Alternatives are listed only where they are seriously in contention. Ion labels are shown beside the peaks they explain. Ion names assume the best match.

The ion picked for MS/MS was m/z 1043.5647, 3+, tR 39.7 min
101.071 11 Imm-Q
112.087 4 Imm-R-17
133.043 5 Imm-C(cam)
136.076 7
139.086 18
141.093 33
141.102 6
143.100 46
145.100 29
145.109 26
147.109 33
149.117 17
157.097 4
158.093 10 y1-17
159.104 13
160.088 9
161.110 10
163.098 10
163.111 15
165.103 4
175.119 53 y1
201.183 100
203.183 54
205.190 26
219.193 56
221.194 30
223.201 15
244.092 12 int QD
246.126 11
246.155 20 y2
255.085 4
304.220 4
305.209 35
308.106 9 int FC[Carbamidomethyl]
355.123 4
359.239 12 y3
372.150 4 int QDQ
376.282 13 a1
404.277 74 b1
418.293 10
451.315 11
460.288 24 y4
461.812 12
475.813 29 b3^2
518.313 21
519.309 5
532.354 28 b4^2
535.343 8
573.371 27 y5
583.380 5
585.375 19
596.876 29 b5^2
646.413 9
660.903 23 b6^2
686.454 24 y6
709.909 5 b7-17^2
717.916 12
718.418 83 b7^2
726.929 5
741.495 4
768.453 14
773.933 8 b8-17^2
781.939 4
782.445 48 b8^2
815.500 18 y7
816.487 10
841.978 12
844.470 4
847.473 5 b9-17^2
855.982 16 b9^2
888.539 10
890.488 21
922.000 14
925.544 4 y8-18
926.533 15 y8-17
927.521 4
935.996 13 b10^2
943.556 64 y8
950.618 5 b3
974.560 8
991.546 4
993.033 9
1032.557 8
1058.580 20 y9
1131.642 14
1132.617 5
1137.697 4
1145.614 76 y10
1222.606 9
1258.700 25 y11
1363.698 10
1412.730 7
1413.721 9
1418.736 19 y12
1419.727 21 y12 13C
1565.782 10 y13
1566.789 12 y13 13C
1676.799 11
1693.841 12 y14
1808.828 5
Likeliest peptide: [iTRAQ8plex]-VNK[iTRAQ8plex]LEQDQFC[Carbamidomethyl]ISDQEILTLAR
Certainty: 0.99
Modified residues: an iTRAQ 8-plex tag on the N-terminus, an iTRAQ 8-plex tag on K3 and carbamidomethylation on C10
Precursor mass error: -2.4 ppm
Explained intensity: 49%
Backbone bonds with an ion: 19 of 20
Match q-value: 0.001
Protein: Phosphoenolpyruvate synthase (MAE_02620, B0JM67)
Position in protein: 294-314
Taxon: Microcystis aeruginosa
Measured neutral mass: 3127.672 Da
Order not shown by the fragments: N2-K3

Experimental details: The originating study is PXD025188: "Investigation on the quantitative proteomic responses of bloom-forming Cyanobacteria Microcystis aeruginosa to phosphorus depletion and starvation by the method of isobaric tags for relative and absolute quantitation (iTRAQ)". The sample comes from Microcystis aeruginosa. Cells ground in liquid nitrogen, TCA/acetone precipitation, SDT lysis, FASP trypsin digestion, 8-plex iTRAQ labelling, pooled, SCX fractionation into 15 fractions, C18 nanoLC-MS/MS (60 min) on Q Exactive, positive mode, top-10 HCD. Digested with trypsin. Tandem mass spectra were obtained on Q Exactive HF by means of HCD fragmentation.